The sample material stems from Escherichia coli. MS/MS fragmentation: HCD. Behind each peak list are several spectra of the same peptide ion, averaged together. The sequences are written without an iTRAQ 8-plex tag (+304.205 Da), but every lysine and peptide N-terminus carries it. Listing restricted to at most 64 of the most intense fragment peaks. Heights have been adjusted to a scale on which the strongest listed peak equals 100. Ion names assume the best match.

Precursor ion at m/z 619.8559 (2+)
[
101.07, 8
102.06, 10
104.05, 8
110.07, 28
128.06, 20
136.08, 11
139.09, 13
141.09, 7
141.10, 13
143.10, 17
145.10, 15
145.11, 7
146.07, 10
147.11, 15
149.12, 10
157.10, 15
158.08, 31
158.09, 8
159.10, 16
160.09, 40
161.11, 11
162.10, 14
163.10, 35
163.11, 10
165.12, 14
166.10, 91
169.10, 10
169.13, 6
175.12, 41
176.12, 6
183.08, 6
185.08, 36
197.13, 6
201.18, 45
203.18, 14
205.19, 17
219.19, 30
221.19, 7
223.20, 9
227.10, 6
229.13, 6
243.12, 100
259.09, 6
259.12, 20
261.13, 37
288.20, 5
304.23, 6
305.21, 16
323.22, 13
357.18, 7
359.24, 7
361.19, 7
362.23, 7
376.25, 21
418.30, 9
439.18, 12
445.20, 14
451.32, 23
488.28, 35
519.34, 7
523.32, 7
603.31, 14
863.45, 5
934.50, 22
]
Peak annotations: 175.12 is y1; 488.28 is y4; 376.25 is b1; 305.21 is cleaved tag; 603.31 is y5; 102.06 is E immonium; 158.09 is y1-NH3; 359.24 is y3; 523.32 is b2; 229.13 is y2-NH3; 863.45 is y7
Top candidate: AFLN(+0.98)ELAR (good)
Mods: deamidation on N4
Calculated mass: 1237.6973 Da
Protein match: Quinone-dependent D-lactate dehydrogenase (dld, P06149)
Taxon: Escherichia coli
Residues whose order the peaks leave open: L6-A7